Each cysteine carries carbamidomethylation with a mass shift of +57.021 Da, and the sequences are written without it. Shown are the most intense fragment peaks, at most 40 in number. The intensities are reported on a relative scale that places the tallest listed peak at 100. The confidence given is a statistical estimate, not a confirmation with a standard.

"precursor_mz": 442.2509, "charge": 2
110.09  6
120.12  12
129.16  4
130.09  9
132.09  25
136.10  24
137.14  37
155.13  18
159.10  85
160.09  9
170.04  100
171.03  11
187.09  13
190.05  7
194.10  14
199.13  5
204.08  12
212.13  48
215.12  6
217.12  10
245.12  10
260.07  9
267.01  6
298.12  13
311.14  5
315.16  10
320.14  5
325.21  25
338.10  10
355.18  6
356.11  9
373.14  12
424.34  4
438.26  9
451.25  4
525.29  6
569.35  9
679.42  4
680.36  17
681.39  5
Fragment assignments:
155.13,y1
212.13,y2
325.21,y3
438.26,y4
569.35,y5
315.16,b2
137.14,y1-H2O
194.10,y2-H2O
679.42,y6-H2O
680.36,y6-NH3
298.12,b2-NH3
681.39,y6-NH3 M+1
Candidates, best first:
#1 WQMLIGK(+8.01) [0.99]
Modified residues: a heavy SILAC label on K7; Elemental formula: C35[13C]6H66N8[15N]2O9S; Theoretical neutral mass: 882.4877 Da; Precursor error: -0.5 ppm; Explained intensity: 33%; From protein: Zinc finger CCCH-type antiviral protein 1 (ZC3HAV1, Q7Z2W4); Location: 538-544; Taxon: Homo sapiens; Measured neutral mass: 882.487 Da; Order not shown by the fragments: W1-Q2

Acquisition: Organism(s): Homo sapiens. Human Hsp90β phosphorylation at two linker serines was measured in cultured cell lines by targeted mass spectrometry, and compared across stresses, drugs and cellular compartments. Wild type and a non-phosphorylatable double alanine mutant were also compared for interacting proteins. Instrument of acquisition: Orbitrap Fusion. MS2 resolution: low (0.5 m/z tolerance).